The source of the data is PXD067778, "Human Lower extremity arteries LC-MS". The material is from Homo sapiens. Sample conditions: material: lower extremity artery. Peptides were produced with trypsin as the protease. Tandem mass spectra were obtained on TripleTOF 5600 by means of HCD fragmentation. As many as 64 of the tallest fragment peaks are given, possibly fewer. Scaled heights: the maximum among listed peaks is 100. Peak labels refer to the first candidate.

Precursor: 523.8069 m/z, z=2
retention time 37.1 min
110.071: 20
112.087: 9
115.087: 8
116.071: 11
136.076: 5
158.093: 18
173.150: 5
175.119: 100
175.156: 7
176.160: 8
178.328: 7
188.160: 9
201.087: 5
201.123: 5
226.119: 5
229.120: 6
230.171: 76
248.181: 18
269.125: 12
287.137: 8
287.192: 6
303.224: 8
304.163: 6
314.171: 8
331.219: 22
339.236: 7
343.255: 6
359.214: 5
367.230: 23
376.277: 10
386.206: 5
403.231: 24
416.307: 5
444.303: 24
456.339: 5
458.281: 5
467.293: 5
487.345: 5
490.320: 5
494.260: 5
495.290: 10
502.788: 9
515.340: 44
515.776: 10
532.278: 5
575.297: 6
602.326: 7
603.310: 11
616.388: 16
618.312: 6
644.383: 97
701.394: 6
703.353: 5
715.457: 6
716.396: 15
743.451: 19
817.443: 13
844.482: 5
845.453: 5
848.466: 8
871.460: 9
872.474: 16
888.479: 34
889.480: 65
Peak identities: 175.12 y1, 304.16 y2, 403.23 y3, 532.28 y4, 603.31 y5, 716.40 y6, 331.22 b1, 444.30 b2, 515.34 b3, 644.38 b4, 743.45 b5, 158.09 y1-NH3, 287.14 y2-NH3, 386.21 y3-NH3, 303.22 a1, 416.31 a2, 487.35 a3, 616.39 a4, 715.46 a5, 201.09 int. AE, 201.12 int. EV-CO, 229.12 int. EV, 314.17 int. LAE, 112.09 imm. R-NH3, 230.17 tag ion
Proposed sequence: (+229.16)-TLAEVER (98%)
Modified residues: a TMT 6/10/11-plex tag on the N-terminus
Calculated mass: 1045.5971 Da
Mass error: +2.1 ppm
Share of listed intensity explained: 57%
Cleavages seen: 6 of 6
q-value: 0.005
Residues the ladder does not order: none